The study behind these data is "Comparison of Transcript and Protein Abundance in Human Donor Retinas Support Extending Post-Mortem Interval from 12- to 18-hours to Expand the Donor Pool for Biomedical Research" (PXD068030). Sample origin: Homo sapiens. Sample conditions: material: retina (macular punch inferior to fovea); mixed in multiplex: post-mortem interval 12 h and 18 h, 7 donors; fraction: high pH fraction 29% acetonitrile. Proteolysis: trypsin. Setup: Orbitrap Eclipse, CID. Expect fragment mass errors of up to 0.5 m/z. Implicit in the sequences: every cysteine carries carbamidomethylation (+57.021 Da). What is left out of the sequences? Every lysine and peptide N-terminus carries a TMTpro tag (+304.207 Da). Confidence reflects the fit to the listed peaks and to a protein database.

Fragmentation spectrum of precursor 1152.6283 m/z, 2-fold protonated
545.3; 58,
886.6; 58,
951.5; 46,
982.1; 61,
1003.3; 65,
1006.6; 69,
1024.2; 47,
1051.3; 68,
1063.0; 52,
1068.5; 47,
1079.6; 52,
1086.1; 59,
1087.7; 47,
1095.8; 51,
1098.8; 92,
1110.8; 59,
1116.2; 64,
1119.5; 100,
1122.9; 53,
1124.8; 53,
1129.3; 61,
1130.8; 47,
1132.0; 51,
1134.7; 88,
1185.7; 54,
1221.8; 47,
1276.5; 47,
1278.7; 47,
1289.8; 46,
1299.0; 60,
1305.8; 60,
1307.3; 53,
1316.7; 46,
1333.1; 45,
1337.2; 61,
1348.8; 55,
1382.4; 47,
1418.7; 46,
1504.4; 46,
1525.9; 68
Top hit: DMIDNLLSPDLIDGVLTR - 0.90
Mods: only the fixed ones
Elemental formula: C94[13C]7H171N23[15N]2O33S
Error: +2.3 ppm
Explained intensity: 27%
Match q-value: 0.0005
Protein match: Glia-derived nexin (SERPINE2, P07093)
Ion assignments: 545.3 [y5]; 886.6 [y8]; 1098.8 [y10]; 1185.7 [y11]; 1299.0 [y12]; 1525.9 [y14]; 1006.6 [b6]; 1119.5 [b7]; 1418.7 [b10]